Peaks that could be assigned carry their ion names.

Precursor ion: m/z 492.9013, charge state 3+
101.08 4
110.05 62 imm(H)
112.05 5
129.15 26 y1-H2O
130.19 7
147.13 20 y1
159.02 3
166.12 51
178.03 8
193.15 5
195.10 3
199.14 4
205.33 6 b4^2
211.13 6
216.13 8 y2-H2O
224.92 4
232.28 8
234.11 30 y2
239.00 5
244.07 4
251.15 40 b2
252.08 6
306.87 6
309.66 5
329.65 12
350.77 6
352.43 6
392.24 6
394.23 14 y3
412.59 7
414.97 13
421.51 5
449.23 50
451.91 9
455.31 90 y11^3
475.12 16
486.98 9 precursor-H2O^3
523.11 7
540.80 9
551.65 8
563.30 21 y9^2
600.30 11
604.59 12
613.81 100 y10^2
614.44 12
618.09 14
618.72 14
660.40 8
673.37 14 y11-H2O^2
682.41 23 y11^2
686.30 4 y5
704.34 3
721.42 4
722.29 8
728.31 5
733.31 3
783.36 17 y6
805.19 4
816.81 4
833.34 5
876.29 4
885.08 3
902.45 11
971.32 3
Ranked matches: {"IHTGERPYEC(cam)SK": 0.50, "LHTGERPYEC(cam)SK": 0.50}
Measured neutral mass: 1475.682 Da

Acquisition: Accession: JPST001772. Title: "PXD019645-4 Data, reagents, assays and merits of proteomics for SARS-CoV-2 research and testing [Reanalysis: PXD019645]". Cell lysates digested, fractionated, analysed by LC-MS/MS on an Orbitrap Fusion Lumos. Digestion: trypsin. The instrument used was Orbitrap Fusion Lumos. MS2 resolution: low (0.5 m/z tolerance).